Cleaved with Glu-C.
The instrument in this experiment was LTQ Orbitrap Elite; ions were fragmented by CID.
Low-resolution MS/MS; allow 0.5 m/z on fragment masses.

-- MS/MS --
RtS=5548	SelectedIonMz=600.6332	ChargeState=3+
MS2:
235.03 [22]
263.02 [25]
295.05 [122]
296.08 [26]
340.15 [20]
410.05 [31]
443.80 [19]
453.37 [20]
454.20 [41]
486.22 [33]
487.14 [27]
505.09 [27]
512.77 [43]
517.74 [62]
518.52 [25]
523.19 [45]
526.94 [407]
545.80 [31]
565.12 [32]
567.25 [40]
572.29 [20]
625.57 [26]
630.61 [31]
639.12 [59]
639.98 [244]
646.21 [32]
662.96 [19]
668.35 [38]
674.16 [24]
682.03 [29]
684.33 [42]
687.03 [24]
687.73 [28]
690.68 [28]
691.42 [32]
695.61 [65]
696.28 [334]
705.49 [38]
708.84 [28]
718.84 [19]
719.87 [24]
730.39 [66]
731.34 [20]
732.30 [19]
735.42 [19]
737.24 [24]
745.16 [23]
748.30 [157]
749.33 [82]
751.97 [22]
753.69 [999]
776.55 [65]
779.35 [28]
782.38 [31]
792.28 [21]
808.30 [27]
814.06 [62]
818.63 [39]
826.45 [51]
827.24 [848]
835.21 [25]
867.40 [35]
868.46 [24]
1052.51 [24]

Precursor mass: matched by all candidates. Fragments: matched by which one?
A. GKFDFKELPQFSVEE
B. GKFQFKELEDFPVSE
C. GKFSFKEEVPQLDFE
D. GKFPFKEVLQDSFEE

GKFSFKEEVPQLDFE, option C.

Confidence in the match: near certain, 99%
Fragment assignments:
- y2, 295.05
- y3, 410.05
- y4, 523.19
- y6, 748.30
- b5, 567.25
- b9, 1052.51
- b9++, 526.94
- b12++, 696.28
- b13++, 753.69
- b14++, 827.24
- y6 isotope, 749.33